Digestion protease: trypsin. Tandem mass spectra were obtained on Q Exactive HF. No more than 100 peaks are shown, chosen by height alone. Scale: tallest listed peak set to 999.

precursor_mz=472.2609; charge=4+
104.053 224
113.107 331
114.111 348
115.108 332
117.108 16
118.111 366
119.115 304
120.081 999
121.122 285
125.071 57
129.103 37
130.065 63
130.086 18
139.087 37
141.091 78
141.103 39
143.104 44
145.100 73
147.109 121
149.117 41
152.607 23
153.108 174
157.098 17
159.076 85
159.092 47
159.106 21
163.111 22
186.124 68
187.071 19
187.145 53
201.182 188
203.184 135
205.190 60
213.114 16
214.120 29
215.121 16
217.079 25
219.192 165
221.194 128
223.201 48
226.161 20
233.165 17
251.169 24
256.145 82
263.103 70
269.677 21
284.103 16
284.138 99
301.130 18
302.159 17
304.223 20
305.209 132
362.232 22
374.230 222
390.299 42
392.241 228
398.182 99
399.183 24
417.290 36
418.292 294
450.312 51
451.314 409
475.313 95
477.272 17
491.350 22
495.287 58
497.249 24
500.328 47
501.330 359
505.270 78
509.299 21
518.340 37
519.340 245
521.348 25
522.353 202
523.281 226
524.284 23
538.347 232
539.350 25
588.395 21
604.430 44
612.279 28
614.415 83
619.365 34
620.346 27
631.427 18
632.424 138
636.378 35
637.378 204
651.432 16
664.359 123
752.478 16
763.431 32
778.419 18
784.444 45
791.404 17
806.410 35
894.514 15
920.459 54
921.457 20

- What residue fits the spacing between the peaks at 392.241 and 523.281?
  It works out to 131.040, which fits methionine (M) (residue mass 131.040).

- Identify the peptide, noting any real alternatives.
  (itraq8)-SMPWNVDTLSK(itraq8)
Probability correct: 99%
Close rivals: none in contention

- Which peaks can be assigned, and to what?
  M immonium = 104.05 | reporter ion = 113.11 | reporter ion = 114.11 | reporter ion = 115.11 | reporter ion = 117.11 | reporter ion = 118.11 | reporter ion = 119.12 | reporter ion = 121.12 | W immonium = 159.09 | y1++ = 226.16 | y2++ = 269.68 | cleaved tag = 305.21 | b1 = 392.24 | int(PWN) = 398.18 | int(PWN) isotope = 399.18 | y1 = 451.31 | a2 = 495.29 | int(PWNV) = 497.25 | b2-H2O = 505.27 | b2 = 523.28 | b2 isotope = 524.28 | y2 = 538.35 | y2 isotope = 539.35 | y3 = 651.43 | y4 = 752.48 | a4 = 778.42 | b4 = 806.41 | b5 = 920.46 | b5 isotope = 921.46

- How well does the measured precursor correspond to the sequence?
  Compared with the calculated m/z (472.2630), the error amounts to -4.4 ppm.

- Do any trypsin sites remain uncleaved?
  Zero missed sites.

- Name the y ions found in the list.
  y1, y2, y3 and y4.

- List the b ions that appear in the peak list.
  b1, b2, b4 and b5.